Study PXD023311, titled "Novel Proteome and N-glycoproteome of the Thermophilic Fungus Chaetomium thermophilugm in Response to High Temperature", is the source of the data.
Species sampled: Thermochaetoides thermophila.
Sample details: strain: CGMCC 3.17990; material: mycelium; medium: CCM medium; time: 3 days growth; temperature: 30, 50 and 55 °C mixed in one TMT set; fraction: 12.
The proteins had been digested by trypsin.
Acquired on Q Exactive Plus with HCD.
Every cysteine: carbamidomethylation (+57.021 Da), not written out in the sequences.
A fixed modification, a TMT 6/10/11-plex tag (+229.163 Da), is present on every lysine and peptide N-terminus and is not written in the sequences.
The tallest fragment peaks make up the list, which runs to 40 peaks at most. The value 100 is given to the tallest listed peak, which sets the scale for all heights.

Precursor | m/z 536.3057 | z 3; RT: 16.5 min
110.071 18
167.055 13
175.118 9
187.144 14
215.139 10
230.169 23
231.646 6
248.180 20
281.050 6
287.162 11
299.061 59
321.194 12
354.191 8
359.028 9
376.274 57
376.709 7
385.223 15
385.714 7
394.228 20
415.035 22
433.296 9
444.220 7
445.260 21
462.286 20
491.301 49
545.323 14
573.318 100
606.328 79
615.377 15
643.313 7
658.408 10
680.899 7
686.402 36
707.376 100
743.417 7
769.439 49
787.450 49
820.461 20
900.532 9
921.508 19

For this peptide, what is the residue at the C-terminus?
Lysine [K].

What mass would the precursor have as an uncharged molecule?
In daltons, 1605.895, from (m/z − 1.00728) × 3.

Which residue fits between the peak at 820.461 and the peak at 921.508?
The difference is 101.047, which corresponds to threonine (T), residue mass 101.048.

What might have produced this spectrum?
TNQITITN(deam)DK 99%

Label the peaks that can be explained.
187.144 internal IT-CO
215.139 internal IT
230.169 tag ion
354.191 y4²⁺
376.274 y1
445.260 b2
491.301 y2
545.323 a3
573.318 b3
606.328 y3
658.408 a4
686.402 b4
707.376 y4
769.439 b5-H2O
787.450 b5
820.461 y5
900.532 b6
921.508 y6

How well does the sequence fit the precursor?
The m/z should be 536.3066 in theory, so the error is -1.7 ppm.

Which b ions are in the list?
b2, b3, b4, b5 and b6.

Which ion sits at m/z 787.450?
The identity of the m/z 787.450 peak is b5: the first 5 residues (TNQIT), charge 1+.

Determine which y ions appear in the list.
y1, y2, y3, y4, y5 and y6.